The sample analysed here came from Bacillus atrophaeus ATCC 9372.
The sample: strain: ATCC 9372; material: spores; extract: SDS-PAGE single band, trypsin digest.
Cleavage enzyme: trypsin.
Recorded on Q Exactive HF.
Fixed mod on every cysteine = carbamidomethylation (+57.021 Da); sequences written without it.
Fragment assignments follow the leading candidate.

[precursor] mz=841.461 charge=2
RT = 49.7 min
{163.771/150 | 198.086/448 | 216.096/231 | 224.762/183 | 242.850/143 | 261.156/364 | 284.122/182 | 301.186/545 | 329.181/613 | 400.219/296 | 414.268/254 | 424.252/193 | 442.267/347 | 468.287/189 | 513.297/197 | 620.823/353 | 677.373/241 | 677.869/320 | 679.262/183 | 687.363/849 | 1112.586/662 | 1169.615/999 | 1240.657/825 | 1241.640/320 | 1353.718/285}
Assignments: 261.156 [y2+], 687.363 [y6+], 1112.586 [y10+], 1169.615 [y11+], 1240.657 [y12+], 620.823 [y12++], 1353.718 [y13+], 677.373 [y13++], 216.096 [b3+], 329.181 [b4+], 442.267 [b5+], 513.297 [b6+], 198.086 [b3-H2O+], 424.252 [b5-H2O+], 301.186 [a4+], 414.268 [a5+], 284.122 [int(GPE)], 677.869 [y13++ iso1]
Call: ASGLLAGPEAKPVTENK
Match probability: 0.90
Mods: none
Chemical formula: C73H124N20O25
Explained intensity: 84%
Backbone bonds with an ion: 7 of 16
Source protein: 6-phosphogluconate dehydrogenase, decarboxylating (BATR1942_10240, A0ABN3ZBJ5)
Organism: Bacillus atrophaeus
Observed mass: 1680.907 Da